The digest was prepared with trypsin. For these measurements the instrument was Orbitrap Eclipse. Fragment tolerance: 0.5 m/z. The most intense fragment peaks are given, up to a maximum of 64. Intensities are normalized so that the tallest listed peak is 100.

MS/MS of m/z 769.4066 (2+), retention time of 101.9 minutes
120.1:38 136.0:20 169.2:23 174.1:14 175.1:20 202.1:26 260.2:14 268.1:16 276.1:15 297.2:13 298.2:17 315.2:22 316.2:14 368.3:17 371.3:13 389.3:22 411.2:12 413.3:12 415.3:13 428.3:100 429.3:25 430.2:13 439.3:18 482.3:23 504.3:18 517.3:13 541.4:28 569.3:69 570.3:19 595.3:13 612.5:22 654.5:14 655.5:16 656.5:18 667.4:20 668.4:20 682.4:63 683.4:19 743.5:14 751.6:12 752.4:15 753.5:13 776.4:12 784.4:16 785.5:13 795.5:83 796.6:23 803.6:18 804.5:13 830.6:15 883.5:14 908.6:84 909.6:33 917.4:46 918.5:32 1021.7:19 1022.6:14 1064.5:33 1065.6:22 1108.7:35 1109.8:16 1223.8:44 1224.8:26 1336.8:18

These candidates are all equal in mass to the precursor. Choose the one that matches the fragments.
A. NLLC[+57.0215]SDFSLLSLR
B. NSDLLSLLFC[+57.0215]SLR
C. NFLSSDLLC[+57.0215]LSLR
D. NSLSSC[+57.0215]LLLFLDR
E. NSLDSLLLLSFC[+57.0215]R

E

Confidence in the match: secure, 99%
What each peak is:
120.1 → immonium F
174.1 → a2
175.1 → y1
202.1 → b2
297.2 → b3-18
298.2 → b3-17
315.2 → b3
413.3 → b4-17
430.2 → b4
482.3 → y3
517.3 → b5
569.3 → y4
570.3 → y4 13C
612.5 → y10^2 or b6-18
682.4 → y5
683.4 → y5 13C
743.5 → b7
795.5 → y6
796.6 → y6 13C
908.6 → y7
909.6 → y7 13C
1021.7 → y8
1022.6 → y8 13C
1108.7 → y9
1109.8 → y9 13C
1223.8 → y10
1224.8 → y10 13C
1336.8 → y11